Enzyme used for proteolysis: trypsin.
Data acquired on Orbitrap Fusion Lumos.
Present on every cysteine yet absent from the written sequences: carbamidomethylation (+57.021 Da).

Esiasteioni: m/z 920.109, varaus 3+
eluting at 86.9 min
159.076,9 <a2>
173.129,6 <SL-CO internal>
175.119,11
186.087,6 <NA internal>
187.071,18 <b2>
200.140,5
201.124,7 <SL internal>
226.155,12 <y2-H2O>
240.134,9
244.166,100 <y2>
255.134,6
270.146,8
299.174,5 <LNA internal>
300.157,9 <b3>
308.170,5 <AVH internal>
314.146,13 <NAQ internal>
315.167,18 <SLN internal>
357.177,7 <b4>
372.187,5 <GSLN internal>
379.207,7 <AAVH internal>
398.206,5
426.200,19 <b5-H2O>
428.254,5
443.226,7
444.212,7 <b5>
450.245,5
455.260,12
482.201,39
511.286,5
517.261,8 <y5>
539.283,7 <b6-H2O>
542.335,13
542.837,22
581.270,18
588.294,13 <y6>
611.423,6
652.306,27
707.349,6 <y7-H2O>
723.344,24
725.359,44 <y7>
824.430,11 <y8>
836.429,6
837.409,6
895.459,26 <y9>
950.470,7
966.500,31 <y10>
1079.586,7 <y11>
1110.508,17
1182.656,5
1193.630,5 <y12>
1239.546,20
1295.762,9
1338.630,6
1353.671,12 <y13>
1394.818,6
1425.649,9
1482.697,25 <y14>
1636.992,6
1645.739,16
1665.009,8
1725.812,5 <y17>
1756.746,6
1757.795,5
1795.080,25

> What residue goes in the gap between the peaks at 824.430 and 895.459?
It works out to 71.029, which fits alanine (A) (residue mass 71.037).

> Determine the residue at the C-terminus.
It is lysine (K).

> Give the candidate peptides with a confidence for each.
DALGSLNAQYGSVECNLAAVHASADPK (99%)